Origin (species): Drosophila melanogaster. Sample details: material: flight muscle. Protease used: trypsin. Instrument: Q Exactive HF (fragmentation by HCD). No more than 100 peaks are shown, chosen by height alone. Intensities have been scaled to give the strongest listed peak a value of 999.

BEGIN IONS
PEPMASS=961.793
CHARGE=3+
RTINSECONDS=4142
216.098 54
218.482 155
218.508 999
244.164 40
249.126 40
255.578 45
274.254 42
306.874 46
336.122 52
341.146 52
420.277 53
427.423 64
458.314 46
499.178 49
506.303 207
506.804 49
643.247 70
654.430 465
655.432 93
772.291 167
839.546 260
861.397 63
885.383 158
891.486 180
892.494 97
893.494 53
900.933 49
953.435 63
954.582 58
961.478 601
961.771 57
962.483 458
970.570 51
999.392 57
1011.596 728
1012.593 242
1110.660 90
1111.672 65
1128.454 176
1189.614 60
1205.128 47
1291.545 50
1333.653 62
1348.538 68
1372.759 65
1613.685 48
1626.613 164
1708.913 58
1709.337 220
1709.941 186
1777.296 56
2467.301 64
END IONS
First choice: DDFQHELNEYGYDFVGDK(cam)PVVLAR
Confidence in the match: probable
Other candidates: none
Formula: C130H187N33O42 | Calculated monoisotopic mass: 2882.3511 Da | Bond coverage: 15 of 23 | Measured neutral mass: 2882.357 Da
Annotation: 336.12 = int(GYD); 420.28 = y7++; 458.31 = y4; 506.30 = y9++; 506.80 = y9++ 13C; 643.25 = b5; 654.43 = y6; 655.43 = y6 13C; 772.29 = b6; 839.55 = y7; 885.38 = b7; 954.58 = y8; 1011.60 = y9; 1012.59 = y9 13C; 1110.66 = y10; 1111.67 = y10 13C; 1128.45 = b9; 1189.61 = y20++; 1291.55 = b10; 1348.54 = b11; 1372.76 = y12; 1626.61 = b13